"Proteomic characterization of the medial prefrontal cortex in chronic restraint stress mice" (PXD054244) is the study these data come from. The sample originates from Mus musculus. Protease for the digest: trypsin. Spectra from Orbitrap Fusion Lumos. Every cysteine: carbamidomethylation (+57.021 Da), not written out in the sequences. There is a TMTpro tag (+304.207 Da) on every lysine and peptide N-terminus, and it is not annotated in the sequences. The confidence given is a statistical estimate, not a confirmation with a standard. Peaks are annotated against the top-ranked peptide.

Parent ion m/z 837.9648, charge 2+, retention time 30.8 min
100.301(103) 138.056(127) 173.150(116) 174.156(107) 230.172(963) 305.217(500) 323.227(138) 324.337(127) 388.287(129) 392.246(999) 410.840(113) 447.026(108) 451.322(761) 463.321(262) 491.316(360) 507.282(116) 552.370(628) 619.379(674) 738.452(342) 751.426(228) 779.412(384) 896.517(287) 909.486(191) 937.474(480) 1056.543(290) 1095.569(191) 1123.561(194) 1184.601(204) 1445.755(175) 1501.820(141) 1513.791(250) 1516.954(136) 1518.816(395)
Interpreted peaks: 451.322 -> y1+ +K, 552.370 -> y2+ +T, 738.452 -> y3+ +W, 896.517 -> y5+ +GT, 1056.543 -> y6+ +C, 1184.601 -> y7+ +Q, 392.246 -> b1+ +S, 491.316 -> b2+ +V, 619.379 -> b3+ +Q, 779.412 -> b4+ +C, 937.474 -> b6+ +GT, 1123.561 -> b7+ +W, 463.321 -> a2+, 909.486 -> a6+, 305.217 -> tag ion
Best match: SVQCGTWTK - firm, 99%
Calculated mass: 1673.9056 Da
Matched intensity: 64%
Cleavages seen: 7 of 8
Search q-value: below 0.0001
Protein match: Neuropilin and tolloid-like protein 1 (Neto1, Q8R4I7)
Order taken from the database: G5-T6